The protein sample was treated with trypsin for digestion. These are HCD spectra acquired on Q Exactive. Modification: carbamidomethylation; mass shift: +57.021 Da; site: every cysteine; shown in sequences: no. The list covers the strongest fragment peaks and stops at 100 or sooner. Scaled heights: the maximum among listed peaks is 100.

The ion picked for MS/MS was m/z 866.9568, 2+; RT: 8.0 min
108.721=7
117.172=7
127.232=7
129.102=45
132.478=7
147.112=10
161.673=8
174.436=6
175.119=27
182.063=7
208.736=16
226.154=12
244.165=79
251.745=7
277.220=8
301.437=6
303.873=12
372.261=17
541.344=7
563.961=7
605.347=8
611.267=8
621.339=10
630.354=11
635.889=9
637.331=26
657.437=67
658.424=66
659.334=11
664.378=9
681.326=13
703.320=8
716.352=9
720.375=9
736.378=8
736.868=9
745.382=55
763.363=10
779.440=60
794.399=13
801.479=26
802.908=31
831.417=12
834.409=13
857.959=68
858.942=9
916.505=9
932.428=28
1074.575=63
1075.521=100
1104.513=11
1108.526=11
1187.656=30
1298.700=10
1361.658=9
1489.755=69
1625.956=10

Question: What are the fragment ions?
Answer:
m/z 129.102: y1-H2O
m/z 147.112: y1
m/z 226.154: y2-H2O
m/z 244.165: y2
m/z 372.261: y3
m/z 659.334: b6
m/z 681.326: b13^2
m/z 716.352: b7
m/z 736.378: b14-H2O^2
m/z 736.868: b14-NH3^2
m/z 745.382: b14^2
m/z 794.399: y15-NH3^2
m/z 801.479: y7
m/z 802.908: y15^2
m/z 857.959: parent-H2O^2
m/z 916.505: y8
m/z 932.428: b9
m/z 1074.575: y10
m/z 1104.513: b11
m/z 1187.656: y11
m/z 1298.700: y12-NH3
m/z 1361.658: b13
m/z 1489.755: b14

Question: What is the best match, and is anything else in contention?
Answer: KDSSQLGTDATKEKPK 0.99

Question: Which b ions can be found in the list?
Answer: b6, b7, b9, b11, b13 and b14.